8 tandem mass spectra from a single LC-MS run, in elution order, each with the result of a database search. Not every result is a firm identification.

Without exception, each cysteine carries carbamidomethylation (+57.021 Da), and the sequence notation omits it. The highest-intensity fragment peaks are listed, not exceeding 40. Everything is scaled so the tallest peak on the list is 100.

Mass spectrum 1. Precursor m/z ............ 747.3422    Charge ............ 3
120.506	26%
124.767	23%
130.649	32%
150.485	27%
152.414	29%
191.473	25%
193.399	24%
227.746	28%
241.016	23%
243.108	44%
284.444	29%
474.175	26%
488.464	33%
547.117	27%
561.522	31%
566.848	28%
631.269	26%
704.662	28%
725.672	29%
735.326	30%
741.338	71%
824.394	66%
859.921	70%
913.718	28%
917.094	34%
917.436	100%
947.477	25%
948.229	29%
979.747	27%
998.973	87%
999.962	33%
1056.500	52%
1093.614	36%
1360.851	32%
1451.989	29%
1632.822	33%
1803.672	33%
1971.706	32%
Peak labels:
  824.39 y13 2+
  859.92 y14 2+ +A
  917.44 y15 2+ +D
  998.97 y16 2+ +Y
  243.11 b3 +GAN
  741.34 precursor-NH3 3+
Putative peptide: GANYDAEEM[Oxidation]AHDDKPLYKR with an M+1 precursor [60%]

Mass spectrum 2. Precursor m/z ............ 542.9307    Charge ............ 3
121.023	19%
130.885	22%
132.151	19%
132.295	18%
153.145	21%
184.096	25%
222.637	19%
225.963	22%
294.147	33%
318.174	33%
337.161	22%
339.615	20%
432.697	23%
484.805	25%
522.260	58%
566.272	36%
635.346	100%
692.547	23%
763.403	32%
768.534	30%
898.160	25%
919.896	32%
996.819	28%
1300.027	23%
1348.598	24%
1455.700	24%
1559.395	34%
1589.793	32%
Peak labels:
  294.15 y2 +M[Oxidation]K
  522.26 y4 +DL
  635.35 y5 +L
  318.17 y5 2+
  763.40 y6 +Q
  337.16 b3 +AQH
  432.70 b7 2+
Putative peptide: AQHPDK[Succinyl]SQLDLM[Oxidation]K [40%]

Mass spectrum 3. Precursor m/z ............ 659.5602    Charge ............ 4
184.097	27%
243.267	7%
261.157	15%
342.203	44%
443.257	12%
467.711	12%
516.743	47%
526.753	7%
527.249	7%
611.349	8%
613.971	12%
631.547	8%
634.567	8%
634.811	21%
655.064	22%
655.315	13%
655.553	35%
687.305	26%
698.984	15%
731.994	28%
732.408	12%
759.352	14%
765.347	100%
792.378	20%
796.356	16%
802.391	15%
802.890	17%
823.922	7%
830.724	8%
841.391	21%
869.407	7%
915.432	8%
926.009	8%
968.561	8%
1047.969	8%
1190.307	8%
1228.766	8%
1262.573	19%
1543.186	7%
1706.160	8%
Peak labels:
  261.16 y2 +NK
  796.36 y6
  516.74 y8 2+ +VH
  687.31 y11 2+ +PED
  792.38 y13 2+ +PI
  765.35 y19 3+
  841.39 y20 3+ +K[Succinyl]
  342.20 b2 +LK[Succinyl]
  443.26 b3 +T
  915.43 b7
  526.75 b8 2+ +H
  802.39 b13 2+
  613.97 b15 3+ +VH
  655.06 precursor-H2O 4+
  655.32 precursor-NH3 4+
  802.89 b13 2+ iso1
Putative peptide: LK[Succinyl]TVEEDHPIPEDVHENYENK [40%]

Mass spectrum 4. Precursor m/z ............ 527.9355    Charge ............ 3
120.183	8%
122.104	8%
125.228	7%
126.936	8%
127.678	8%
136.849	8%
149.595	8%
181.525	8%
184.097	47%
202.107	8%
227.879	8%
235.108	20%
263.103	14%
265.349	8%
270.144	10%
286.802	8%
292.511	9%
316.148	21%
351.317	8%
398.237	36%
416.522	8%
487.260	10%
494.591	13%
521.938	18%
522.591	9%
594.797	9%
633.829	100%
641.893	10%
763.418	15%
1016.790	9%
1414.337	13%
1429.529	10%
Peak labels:
  398.24 y4
  763.42 y7 +EHV
  633.83 y11 2+
  316.15 b2 +SK[Succinyl]
  521.94 precursor-H2O 3+
Putative peptide: SK[Succinyl]DFIQEHVPGPK [40%]

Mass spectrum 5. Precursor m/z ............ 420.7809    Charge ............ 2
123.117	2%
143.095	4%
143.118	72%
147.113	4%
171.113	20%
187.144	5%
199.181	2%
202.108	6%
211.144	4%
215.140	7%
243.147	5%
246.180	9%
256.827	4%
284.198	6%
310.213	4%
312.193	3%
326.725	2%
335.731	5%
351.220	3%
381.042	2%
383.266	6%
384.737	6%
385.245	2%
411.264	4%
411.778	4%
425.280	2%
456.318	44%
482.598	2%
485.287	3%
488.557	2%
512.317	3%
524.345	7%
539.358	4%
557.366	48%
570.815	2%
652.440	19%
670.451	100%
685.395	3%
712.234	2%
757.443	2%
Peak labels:
  147.11 y1 +K
  246.18 y2 +V
  456.32 y4 +PI
  557.37 y5 +T
  670.45 y6 +L
  335.73 y6 2+
  171.11 b2 +GL
  284.20 b3 +L
  385.25 b4 +T
  539.36 y5-H2O
  652.44 y6-H2O
  326.73 y6-H2O 2+
  383.27 y7-H2O 2+
  143.12 a2
  411.78 precursor-H2O 2+
  187.14 int LT-CO
  211.14 int PI
  215.14 int LT
  310.21 int PIV
  312.19 int LTP
  411.26 int TPIV
  425.28 int LLTP
Putative peptide: GLLTPIVK [98%]
Precursor error: -0.9 ppm; Bonds covered: 5 of 7; From protein: Dihydrolipoyllysine-residue acetyltransferase component of pyruvate dehydrogenase complex, mitochondrial (LAT1, P12695); Protein positions: 353-360

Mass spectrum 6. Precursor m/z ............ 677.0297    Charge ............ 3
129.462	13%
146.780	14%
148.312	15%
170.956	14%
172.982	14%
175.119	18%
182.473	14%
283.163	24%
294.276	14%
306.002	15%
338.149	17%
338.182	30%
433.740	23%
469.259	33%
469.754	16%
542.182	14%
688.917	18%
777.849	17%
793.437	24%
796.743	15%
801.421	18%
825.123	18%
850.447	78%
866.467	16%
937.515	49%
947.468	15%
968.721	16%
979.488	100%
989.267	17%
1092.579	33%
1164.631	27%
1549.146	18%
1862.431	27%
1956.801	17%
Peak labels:
  175.12 y1 +R
  338.18 y2 +Y
  850.45 y7
  979.49 y8 +E
  1092.58 y9 +I
  801.42 y15 2+
  866.47 b9
  433.74 b9 2+
  937.52 b10 +A
  469.26 b10 2+
Putative peptide: AKDIPAVNGAIEGDQIVYR [90%]
Precursor error: +1.6 ppm; Bonds covered: 7 of 18; From protein: Dihydrolipoyllysine-residue succinyltransferase component of 2-oxoglutarate dehydrogenase complex, mitochondrial (KGD2, P19262); Protein positions: 305-323

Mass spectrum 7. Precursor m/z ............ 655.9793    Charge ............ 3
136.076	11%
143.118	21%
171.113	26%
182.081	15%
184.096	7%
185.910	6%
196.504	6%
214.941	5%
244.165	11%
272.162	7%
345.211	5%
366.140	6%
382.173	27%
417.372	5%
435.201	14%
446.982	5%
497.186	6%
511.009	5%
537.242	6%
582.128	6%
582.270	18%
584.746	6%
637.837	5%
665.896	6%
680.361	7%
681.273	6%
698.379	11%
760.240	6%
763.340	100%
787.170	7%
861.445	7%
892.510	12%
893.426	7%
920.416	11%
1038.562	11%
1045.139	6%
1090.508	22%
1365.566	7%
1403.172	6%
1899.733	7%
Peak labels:
  182.08 y1 +Y
  537.24 y4 +HAF
  763.34 y6 +PE
  382.17 y6 2+
  171.11 b2 +AV
  698.38 b6
  861.45 b7 +Y
  1090.51 b9 +DN
  680.36 b6-H2O
  143.12 a2
  435.20 int PEHA
  582.27 int PEHAF
  136.08 imm Y
Putative peptide: AVLEGK[Succinyl]YDNIPEHAFY [40%]

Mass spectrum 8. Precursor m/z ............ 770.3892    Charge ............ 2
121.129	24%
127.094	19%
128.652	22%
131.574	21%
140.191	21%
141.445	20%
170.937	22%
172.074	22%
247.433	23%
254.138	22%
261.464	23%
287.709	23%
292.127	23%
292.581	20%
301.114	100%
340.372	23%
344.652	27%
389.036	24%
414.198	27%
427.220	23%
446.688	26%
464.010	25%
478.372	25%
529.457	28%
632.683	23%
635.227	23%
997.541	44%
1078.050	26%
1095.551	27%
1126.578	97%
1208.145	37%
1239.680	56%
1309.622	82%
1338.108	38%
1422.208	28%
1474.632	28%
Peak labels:
  997.54 y9
  1126.58 y10 +E
  1239.68 y11 +L
  301.11 b3 +DGQ
  414.20 b4 +L
  1309.62 b12
Putative peptide: DGQLETFKEFGGIV [85%]
Precursor error: +1.4 ppm; Bonds covered: 4 of 13; From protein: Aconitate hydratase, mitochondrial (ACO1, P19414); Protein positions: 427-440

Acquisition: The specimen is from Saccharomyces cerevisiae. Conditions of this sample: material: mitochondria (mitoplasts); genotype: wild type; extract: anti-succinyllysine enrichment. Proteins were subjected to digestion with trypsin. MS2 spectra: HCD, acquired on LTQ Orbitrap Elite.